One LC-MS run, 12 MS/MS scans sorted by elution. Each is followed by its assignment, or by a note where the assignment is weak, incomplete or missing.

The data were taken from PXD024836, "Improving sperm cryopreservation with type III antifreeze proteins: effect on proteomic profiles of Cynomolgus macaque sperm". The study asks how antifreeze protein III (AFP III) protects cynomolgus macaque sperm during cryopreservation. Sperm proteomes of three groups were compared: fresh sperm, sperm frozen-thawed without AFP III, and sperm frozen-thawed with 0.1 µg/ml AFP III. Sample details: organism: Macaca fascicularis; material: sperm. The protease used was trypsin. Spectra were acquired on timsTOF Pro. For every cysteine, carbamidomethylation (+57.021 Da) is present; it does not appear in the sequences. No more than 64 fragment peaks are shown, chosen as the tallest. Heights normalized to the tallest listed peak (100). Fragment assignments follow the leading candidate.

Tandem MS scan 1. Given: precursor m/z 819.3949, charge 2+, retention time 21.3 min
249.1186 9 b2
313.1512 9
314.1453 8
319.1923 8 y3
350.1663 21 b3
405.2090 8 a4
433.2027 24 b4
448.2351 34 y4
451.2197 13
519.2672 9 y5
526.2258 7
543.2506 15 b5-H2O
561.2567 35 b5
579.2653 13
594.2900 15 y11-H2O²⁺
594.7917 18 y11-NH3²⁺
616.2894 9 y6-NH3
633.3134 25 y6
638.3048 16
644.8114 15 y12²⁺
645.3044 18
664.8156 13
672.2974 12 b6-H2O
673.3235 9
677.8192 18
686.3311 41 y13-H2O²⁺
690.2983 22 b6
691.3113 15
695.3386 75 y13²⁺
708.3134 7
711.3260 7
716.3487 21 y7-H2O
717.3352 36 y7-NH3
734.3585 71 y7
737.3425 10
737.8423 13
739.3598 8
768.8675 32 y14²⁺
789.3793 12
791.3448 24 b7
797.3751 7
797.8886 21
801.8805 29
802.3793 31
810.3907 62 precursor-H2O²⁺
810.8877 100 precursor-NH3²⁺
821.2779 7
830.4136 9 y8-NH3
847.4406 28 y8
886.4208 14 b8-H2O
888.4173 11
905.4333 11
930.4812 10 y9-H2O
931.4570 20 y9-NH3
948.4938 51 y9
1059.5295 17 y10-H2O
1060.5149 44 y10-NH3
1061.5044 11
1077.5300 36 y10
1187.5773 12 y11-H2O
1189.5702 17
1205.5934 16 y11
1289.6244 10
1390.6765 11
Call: TFTT(-h2o)QETITNAETAK (60%); or TFT(-h2o)TQETITNAETAK (20%); or none of these (20%)
These differ only in where the modification sits.

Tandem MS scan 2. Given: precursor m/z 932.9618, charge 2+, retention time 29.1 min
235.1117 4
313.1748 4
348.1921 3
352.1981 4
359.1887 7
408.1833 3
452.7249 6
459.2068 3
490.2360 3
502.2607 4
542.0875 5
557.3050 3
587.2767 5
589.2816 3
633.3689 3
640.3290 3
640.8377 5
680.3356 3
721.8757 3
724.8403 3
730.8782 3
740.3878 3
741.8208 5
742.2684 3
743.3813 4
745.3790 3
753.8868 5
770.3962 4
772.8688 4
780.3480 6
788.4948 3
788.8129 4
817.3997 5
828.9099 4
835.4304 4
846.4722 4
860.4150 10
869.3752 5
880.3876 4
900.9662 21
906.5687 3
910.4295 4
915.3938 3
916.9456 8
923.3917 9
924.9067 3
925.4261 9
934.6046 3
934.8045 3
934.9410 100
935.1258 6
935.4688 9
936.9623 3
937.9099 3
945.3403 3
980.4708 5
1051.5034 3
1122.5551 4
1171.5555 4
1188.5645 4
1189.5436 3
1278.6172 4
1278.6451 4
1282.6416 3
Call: not identified

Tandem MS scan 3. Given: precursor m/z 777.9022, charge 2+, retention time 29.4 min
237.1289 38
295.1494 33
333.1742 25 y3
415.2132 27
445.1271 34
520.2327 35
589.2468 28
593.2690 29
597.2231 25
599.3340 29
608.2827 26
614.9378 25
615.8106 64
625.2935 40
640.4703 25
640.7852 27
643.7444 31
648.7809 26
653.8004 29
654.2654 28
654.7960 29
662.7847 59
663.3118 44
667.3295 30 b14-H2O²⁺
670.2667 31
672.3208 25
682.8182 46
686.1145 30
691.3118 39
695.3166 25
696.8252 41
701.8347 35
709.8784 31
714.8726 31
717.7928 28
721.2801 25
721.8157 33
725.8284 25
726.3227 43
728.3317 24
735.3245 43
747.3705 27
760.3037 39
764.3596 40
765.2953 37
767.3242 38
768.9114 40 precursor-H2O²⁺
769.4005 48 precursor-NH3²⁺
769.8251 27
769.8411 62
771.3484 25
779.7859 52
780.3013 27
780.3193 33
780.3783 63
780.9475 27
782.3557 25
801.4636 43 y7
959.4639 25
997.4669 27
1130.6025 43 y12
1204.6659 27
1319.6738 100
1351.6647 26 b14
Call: HVSTGGGASLELLEGK (50%); or none of these (50%)

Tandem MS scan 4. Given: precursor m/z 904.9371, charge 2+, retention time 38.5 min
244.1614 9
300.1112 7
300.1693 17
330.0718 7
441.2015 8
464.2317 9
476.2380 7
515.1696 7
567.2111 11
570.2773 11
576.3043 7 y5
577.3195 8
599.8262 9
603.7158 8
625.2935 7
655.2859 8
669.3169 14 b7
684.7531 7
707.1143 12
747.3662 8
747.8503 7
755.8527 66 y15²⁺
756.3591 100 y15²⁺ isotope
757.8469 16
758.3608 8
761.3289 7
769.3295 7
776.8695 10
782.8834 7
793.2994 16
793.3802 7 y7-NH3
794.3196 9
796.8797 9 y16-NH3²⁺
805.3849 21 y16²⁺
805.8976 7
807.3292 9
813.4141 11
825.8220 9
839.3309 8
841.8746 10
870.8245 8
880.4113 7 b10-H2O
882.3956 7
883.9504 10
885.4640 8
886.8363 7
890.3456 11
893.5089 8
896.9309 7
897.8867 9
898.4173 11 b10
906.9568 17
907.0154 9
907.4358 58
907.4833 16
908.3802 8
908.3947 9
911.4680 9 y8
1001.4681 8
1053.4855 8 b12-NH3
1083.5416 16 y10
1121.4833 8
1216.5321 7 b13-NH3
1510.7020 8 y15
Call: AQVPDSAGTATAYLCGVK (55%); or none of these (45%)

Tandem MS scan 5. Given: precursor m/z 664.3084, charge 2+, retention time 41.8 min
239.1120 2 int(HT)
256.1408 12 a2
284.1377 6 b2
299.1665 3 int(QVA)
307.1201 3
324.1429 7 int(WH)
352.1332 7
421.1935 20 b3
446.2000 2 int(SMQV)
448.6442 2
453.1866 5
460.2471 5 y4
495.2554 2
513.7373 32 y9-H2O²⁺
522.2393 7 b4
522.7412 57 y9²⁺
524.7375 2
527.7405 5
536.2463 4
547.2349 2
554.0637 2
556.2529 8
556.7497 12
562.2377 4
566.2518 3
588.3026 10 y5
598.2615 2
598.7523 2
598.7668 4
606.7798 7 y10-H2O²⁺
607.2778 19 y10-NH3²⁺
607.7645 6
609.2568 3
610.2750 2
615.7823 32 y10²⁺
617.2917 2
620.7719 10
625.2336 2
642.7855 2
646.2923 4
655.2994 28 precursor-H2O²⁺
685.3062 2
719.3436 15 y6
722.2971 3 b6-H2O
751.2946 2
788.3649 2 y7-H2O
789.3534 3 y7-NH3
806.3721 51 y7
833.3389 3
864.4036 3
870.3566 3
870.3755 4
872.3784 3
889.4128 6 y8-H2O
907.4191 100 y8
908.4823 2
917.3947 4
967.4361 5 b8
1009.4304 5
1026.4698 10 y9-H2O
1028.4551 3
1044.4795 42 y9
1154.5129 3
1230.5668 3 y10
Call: PWHTSMQVADR (99%)
PTMs: none
Molecular formula: C57H86N18O17S
Precursor error: -8.8 ppm
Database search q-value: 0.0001
Cleavage: one end was not made by the enzyme

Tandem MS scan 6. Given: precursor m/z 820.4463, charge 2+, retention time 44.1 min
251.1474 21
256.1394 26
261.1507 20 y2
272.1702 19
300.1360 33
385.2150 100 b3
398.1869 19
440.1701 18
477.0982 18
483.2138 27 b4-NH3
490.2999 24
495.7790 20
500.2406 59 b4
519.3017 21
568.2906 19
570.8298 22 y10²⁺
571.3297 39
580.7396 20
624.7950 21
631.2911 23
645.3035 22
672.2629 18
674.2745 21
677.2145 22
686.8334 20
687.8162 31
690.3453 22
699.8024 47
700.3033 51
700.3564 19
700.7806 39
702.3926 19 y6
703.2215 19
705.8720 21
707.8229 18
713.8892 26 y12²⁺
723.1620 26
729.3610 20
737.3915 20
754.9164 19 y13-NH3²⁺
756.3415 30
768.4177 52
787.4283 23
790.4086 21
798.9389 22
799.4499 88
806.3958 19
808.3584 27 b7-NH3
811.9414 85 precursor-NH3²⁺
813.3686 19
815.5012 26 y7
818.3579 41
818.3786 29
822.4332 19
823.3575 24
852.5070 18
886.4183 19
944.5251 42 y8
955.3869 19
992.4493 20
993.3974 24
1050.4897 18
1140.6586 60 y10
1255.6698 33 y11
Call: NVK(carb)DPVEIQTLVNK (40%); or none of these (60%)

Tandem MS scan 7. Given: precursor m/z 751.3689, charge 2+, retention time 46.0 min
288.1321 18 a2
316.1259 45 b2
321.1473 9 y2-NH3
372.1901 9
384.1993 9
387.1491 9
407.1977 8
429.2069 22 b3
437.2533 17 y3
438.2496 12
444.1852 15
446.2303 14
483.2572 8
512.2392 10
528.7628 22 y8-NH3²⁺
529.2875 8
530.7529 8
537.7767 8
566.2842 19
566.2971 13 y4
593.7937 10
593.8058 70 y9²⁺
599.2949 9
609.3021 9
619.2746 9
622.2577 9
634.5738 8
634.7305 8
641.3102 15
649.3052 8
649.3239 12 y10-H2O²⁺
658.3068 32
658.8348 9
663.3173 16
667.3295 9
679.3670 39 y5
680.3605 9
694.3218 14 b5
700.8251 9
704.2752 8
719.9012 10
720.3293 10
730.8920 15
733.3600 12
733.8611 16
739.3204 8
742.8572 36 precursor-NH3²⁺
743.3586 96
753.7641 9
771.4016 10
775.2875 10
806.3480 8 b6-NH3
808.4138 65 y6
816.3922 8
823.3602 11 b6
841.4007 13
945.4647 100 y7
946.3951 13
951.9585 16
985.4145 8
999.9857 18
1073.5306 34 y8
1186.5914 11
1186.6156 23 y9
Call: WELQHEIEVYR (99%)
PTMs: none
Molecular formula: C69H100N18O20
Precursor error: -8.6 ppm
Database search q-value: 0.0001
Cleavage: one end was not made by the enzyme

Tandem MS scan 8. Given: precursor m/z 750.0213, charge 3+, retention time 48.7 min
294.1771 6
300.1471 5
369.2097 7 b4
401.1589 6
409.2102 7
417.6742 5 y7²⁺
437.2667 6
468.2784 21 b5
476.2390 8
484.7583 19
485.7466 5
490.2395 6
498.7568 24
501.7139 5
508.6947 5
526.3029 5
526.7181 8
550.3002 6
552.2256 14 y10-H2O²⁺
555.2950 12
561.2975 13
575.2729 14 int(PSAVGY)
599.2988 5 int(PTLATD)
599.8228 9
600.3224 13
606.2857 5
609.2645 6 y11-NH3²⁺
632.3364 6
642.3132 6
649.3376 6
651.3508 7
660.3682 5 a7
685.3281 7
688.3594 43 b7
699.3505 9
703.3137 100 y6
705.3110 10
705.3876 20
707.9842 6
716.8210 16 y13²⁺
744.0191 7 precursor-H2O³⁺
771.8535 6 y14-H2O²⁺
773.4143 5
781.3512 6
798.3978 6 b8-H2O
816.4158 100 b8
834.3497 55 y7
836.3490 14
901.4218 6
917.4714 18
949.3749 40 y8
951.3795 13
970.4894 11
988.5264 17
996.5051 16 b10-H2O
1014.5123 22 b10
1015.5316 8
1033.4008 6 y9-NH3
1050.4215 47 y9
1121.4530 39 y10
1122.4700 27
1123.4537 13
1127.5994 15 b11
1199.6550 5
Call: IPSAVGYQPTLATDMGT(-h2o)MQER (55%); or IPSAVGYQPTLATDMGTMQE(-h2o)R (30%); or none of these (15%)
These differ only in where the modification sits.

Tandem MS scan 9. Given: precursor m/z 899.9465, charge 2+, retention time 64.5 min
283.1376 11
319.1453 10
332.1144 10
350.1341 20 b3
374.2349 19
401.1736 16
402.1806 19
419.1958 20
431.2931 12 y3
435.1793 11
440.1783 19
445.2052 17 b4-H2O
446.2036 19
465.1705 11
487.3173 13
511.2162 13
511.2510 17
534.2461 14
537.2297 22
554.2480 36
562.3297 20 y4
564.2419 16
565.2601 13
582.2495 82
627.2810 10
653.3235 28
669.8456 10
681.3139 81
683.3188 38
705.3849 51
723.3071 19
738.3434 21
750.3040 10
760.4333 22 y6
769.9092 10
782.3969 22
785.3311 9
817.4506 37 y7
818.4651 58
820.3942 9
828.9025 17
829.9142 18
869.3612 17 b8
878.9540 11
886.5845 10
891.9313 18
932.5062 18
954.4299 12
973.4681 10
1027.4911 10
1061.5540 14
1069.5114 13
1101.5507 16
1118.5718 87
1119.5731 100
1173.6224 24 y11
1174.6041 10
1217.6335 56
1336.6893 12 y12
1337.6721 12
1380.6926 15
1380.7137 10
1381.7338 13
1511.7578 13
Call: DFSIYGGELGPTMK(carb)LK (25%); or DFSIYGGELGPTMKLK(carb) (15%); or none of these (60%)
These differ only in where the modification sits.

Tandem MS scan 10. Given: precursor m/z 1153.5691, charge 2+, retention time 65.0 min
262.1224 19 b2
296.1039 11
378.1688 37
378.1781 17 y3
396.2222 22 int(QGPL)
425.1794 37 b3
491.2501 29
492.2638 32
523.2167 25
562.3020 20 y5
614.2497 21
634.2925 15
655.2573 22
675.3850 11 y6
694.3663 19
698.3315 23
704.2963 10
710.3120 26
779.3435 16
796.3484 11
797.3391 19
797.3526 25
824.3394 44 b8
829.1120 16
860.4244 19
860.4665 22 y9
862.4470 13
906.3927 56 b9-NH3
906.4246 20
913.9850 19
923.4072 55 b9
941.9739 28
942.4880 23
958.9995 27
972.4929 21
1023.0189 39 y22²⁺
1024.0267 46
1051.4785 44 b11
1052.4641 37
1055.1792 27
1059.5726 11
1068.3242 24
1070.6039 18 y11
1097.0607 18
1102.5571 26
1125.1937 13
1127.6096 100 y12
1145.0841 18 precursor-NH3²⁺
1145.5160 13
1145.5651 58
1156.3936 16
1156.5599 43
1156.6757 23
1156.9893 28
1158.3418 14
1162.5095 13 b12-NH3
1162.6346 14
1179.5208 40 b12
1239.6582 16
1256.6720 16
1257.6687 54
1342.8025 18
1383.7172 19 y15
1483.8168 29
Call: NFYGGN(deam)GIVGAQGPLGAGIALACK (85%); or none of these (15%)
PTMs: deamidation on N6
Molecular formula: C102H160N28O31S
Precursor error: -12.5 ppm
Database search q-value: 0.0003

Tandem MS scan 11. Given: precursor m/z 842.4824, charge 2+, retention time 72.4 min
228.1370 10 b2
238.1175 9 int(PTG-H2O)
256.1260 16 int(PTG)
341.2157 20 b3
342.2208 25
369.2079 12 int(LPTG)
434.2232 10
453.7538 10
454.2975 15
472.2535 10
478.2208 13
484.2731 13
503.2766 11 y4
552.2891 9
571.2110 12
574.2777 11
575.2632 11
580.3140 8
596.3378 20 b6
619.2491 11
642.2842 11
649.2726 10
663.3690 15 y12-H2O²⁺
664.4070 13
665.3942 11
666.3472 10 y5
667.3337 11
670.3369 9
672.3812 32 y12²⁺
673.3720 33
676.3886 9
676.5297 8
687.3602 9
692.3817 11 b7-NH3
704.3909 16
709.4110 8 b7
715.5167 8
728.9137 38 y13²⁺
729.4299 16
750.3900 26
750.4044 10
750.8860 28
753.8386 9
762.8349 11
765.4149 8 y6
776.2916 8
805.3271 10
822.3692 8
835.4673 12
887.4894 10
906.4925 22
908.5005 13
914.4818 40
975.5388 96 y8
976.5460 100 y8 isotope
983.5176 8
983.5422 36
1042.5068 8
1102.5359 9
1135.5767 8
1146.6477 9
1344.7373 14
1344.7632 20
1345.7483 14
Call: LNLPTGIPIVYELNK (99%)
PTMs: none
Molecular formula: C79H130N18O22
Precursor error: -6.2 ppm
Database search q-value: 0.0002
Cleavage: one end was not made by the enzyme

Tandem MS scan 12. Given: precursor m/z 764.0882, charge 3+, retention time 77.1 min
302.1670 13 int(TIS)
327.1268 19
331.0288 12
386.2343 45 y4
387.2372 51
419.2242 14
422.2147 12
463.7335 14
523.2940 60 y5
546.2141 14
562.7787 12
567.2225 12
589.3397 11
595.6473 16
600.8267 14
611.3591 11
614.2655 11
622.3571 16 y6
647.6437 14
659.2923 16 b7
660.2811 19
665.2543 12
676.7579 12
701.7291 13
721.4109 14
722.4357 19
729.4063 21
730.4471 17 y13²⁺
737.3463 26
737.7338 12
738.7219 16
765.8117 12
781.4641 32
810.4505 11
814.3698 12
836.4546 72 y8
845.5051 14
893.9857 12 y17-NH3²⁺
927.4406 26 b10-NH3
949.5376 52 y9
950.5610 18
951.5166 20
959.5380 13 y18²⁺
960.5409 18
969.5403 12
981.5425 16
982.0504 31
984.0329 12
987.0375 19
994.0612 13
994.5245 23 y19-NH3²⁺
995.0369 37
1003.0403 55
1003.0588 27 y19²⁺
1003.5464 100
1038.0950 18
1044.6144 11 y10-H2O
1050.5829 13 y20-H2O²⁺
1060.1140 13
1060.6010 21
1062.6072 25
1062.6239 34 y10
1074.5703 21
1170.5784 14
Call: ATISNDGATILK(carb)LLDVVHPAAK (40%); or none of these (60%)